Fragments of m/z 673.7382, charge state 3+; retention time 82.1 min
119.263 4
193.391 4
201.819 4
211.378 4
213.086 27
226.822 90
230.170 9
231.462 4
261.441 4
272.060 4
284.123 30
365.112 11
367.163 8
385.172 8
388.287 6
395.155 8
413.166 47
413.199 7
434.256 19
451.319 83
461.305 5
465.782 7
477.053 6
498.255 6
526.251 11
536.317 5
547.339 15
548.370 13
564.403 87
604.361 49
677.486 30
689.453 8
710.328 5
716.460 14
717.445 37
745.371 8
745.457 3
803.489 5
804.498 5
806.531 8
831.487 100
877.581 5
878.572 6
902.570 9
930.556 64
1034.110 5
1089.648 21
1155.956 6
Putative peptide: [TMTpro]-ELGLNVPDAEIIK[TMTpro] (99%)
Molecular formula: C79[13C]14H157N17[15N]4O27; Error: +0.9 ppm; Share of listed intensity explained: 70%; Bonds covered: 10 of 12; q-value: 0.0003; Order taken from the database: P7-A9
Ions assigned: 213.086: internal PD, 284.123: internal PDA, 413.166: internal PDAE, 434.256: b1, 451.319: y1, 526.251: internal PDAEI, 536.317: y7-H2O 2+, 547.339: b2, 564.403: y2, 604.361: b3, 677.486: y3, 689.453: a4, 717.445: b4, 803.489: a5, 806.531: y4, 831.487: b5, 930.556: b6, 1089.648: y7

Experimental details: Enzyme: trypsin. Instrument for these spectra: Orbitrap Fusion Lumos.